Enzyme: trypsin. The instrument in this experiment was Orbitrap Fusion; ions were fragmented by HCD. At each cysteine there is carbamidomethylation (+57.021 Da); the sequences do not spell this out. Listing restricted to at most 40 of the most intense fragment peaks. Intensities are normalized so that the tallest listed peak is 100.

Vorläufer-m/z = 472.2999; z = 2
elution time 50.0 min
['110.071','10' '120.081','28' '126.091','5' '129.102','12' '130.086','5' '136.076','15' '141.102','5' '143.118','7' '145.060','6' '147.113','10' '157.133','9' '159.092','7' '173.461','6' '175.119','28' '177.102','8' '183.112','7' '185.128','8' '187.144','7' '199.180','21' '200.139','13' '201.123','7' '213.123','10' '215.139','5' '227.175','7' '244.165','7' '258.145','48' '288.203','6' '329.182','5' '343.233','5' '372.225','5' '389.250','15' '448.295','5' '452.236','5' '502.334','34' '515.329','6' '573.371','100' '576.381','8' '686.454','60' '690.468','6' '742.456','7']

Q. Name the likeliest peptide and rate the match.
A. SGLIALTLR (99%)

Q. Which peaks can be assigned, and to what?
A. 573.371 y5+ | 686.454 y6+ | 258.145 b3+ | 502.334 y4+ | 175.119 y1+ | 199.180 internal LI-CO | 389.250 y3+ | 157.133 internal IA-CO | 185.128 internal IA | 187.144 internal LT-CO | 227.175 internal LI | 288.203 y2+ | 145.060 b2+ | 215.139 internal LT | 372.225 y3-NH3+

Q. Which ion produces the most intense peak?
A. You are looking at y5+ at m/z 573.371, which corresponds to the last 5 residues (ALTLR), charge 1+.

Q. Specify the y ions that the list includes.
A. y1, y2, y3, y4, y5 and y6.

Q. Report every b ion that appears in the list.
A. b2 and b3.